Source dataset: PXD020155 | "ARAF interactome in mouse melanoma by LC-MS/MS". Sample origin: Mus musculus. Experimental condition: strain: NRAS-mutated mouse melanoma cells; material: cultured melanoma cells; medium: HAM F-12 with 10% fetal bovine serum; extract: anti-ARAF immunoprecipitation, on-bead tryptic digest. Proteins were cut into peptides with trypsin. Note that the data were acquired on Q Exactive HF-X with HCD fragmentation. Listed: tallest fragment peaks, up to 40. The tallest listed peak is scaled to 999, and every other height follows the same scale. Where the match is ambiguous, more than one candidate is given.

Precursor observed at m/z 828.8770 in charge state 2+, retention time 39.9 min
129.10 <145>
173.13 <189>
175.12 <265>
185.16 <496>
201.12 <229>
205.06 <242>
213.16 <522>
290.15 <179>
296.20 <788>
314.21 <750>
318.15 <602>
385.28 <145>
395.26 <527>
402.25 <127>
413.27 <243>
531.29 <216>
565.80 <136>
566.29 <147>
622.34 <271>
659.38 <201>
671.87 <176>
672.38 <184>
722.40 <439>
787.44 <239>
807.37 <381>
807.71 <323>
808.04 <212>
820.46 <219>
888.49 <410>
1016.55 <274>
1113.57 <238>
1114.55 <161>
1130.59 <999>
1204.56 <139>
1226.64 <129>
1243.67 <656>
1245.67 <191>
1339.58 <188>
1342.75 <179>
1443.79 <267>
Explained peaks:
1339.58 y12
205.06 b2
318.15 b3
129.10 y1-H2O
290.15 a3
Peptide call: M(ox)GIASTEEETQAVM(ox)K
ID confidence: low, 60%
Runners-up: none of these (low, 40%)
Likely also present: VLTVINQTQKENLR/2 at m/z 828.48, with y1 175.12, b2 213.16, b3 314.21, y3 402.25, b4 413.27, y4 531.29, y5 659.38, y6 787.44, y7 888.49, y8 1016.55, y9 1130.59, y10 1243.67, y11 1342.75, y12 1443.79